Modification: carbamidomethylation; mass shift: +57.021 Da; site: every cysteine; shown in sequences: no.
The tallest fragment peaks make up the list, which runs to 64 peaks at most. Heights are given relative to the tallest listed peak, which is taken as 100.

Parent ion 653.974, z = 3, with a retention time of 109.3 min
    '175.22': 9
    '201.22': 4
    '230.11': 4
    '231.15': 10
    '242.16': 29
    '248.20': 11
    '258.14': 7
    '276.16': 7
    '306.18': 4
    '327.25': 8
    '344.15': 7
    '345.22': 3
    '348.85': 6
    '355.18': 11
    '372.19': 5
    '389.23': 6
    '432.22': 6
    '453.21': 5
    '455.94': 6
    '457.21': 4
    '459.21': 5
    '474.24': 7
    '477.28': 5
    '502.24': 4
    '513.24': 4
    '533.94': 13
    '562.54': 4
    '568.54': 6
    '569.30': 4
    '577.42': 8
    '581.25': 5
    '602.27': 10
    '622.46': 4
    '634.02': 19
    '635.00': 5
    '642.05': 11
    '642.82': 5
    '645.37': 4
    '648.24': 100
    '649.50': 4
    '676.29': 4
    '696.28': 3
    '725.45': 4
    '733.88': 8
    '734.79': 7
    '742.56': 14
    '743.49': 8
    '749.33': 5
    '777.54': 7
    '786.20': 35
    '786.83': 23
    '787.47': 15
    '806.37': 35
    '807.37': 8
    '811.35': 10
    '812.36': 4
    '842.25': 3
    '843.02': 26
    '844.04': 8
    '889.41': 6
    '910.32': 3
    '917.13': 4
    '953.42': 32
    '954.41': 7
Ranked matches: {"QFISW(diox)LQDVDDKYDR": "90%"}
Chemical formula: C87H126N22O30
Theoretical neutral mass: 1958.9010 Da
Share of listed intensity explained: 43%
Bond coverage: 11 of 14
Organism: Mus musculus
Measured neutral mass: 1958.900 Da
Fragment assignments:
y1: 175.22
a2: 248.20
b2-H2O: 258.14
b2: 276.16
b3-NH3: 372.19
b3: 389.23
y3: 453.21
y7 2+: 455.94
y8 2+: 513.24
y9 2+: 577.42
y4: 581.25
y10 2+: 634.02
parent-H2O 3+: 648.24
b5-H2O: 676.29
y5: 696.28
y11-H2O 2+: 733.88
y12 2+: 786.20
y6: 811.35
y6 isotope: 812.36
y13 2+: 843.02
y7: 910.32

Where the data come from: Sample from Mus musculus. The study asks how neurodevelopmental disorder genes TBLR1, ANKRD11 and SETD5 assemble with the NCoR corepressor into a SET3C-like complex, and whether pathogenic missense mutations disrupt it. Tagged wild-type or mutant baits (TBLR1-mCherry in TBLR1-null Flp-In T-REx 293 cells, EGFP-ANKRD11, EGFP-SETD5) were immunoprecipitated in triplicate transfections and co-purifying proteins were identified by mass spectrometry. Conditions of this sample: material: cells; treatment: bait: wild-type EGFP-ANKRD11. Cleavage enzyme: trypsin. The fragments were produced by HCD. Expect fragment mass errors of up to 0.5 m/z.